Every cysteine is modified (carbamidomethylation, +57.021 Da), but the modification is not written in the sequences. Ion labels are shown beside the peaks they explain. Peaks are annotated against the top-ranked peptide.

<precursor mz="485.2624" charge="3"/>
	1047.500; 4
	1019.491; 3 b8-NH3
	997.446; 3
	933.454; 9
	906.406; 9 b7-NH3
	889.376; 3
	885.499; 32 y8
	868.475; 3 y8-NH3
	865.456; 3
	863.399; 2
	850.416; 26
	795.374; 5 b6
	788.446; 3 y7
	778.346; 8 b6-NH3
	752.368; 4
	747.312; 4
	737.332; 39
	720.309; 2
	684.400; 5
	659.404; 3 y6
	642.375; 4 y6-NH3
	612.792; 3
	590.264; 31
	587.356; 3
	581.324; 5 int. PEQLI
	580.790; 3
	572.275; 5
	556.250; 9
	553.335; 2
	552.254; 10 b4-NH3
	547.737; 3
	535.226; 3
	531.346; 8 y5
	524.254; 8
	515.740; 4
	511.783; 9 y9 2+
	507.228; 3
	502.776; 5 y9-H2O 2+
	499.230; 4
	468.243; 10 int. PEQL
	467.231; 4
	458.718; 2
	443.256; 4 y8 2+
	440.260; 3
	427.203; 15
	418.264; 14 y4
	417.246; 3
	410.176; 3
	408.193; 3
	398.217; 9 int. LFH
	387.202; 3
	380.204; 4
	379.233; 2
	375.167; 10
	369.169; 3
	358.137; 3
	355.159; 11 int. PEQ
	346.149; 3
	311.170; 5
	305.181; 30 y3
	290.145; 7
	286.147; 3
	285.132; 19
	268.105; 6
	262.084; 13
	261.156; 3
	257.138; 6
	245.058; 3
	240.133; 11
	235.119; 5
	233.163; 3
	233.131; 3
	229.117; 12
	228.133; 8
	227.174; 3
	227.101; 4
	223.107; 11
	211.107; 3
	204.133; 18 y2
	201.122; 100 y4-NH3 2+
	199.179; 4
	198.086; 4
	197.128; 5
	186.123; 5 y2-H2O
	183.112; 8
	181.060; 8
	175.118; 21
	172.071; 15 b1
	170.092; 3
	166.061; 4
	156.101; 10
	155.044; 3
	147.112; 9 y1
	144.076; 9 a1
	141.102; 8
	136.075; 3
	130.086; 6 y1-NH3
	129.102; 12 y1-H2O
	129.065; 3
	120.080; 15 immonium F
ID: [+43.0058]-QLFHPEQLITGK - 0.65 / [+43.0058]-QIFHPEQLITGK - 0.30
Measured neutral mass: 1452.765 Da

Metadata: Organism(s): Homo sapiens. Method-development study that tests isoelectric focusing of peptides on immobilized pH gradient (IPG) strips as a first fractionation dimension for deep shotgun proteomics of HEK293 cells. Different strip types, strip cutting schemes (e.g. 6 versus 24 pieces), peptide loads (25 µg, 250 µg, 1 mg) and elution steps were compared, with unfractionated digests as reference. Conditions of this sample: run type: fraction series; strain: HEK293; material: cells; dose: 1 mg peptide; fraction: 03. Proteins were proteolysed with trypsin. The fragmentation method was HCD.